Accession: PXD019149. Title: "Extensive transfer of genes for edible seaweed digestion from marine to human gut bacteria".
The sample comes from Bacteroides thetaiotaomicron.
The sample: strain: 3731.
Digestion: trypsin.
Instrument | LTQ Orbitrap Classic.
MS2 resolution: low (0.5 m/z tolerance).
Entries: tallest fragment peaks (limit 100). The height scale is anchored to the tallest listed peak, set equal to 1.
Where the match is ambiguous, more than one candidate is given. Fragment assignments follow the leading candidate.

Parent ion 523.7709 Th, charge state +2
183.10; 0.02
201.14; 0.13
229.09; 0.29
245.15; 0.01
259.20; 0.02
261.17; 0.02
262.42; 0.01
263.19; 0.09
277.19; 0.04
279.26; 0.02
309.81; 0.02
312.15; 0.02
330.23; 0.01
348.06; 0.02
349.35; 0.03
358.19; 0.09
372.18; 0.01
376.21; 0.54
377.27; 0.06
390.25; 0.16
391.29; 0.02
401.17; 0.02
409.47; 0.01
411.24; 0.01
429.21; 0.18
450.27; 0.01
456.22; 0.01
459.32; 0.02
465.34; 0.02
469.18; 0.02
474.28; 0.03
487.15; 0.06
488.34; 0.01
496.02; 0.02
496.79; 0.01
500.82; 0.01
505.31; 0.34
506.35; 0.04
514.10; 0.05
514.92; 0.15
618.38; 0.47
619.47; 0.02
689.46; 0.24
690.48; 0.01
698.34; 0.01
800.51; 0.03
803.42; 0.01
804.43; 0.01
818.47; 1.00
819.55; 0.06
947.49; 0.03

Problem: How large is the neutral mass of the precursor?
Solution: Subtract 1.00728 from the m/z and multiply the result by 2: 1045.527 Da.

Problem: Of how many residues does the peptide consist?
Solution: 10 amino acid residues.

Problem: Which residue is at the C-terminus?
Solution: Lysine, written K.

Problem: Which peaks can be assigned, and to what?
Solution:
y3 +TTK 349.35
y4 +T 450.27
y5^2+ +A 261.17
y6 +P 618.38
y6^2+ 309.81
y7 +A 689.46
y8 +E 818.47
y9 +E 947.49
y9^2+ 474.28
b2 +VE 229.09
b3 +E 358.19
b4 +A 429.21
b7 +PAT 698.34
y8-18 800.51
y9-18^2+ 465.34
a2 201.14
precursor-18^2+ 514.92
y6 isotope 619.47
y7 isotope 690.48
y8 isotope 819.55

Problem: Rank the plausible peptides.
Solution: VEEAPATTTK (confident)

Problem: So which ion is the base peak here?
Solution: The peak at m/z 818.47 is assigned to y8, which represents the last 8 residues (EAPATTTK), charge 1+.